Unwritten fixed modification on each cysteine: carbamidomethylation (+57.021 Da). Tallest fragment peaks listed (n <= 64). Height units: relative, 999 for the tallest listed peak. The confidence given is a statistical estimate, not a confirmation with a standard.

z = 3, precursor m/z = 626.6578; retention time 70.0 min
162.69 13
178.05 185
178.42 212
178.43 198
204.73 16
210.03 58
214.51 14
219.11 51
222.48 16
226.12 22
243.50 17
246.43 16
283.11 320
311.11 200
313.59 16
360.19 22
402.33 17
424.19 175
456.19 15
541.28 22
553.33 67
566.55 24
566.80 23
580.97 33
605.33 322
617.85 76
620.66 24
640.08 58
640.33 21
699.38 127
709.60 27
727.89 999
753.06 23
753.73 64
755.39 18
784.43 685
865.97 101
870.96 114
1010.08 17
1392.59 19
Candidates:
  M(ox)YLGYEYVTAIRNLR	good, 90%
Elemental formula: C85H132N22O24S | Calculated monoisotopic mass: 1876.9506 Da | Mass error: +0.5 ppm | Explained intensity: 70% | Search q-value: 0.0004 | Neutral mass: 1876.952 Da | Stretches of unproven order: Y7-R15
Assigned peaks:
162.69 13 n/a
178.05 185 n/a
178.42 212 n/a
178.43 198 n/a
204.73 16 n/a
210.03 58 n/a
214.51 14 n/a
219.11 51 n/a
222.48 16 n/a
226.12 22 n/a
243.50 17 n/a
246.43 16 n/a
283.11 320 a2+
311.11 200 b2+
313.59 16 n/a
360.19 22 b3-CH4SO+
402.33 17 n/a
424.19 175 b3+
456.19 15 n/a
541.28 22 n/a
553.33 67 y9++
566.55 24 n/a
566.80 23 n/a
580.97 33 n/a
605.33 322 p-CH4SO+++
617.85 76 y10++
620.66 24 p-H2O+++
640.08 58 n/a
640.33 21 n/a
699.38 127 y11++
709.60 27 n/a
727.89 999 y12++
753.06 23 n/a
753.73 64 n/a
755.39 18 n/a
784.43 685 y13++
865.97 101 y14++
870.96 114 n/a
1010.08 17 n/a
1392.59 19 n/a

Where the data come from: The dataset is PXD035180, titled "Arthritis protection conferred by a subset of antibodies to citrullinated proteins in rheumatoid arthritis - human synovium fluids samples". Organism(s): Homo sapiens. Sample details: material: synovial fluid, immunoprecipitated; clinical group: rheumatoid arthritis. Proteins were proteolysed with trypsin. Instrument: Orbitrap Fusion Lumos (fragmentation by HCD).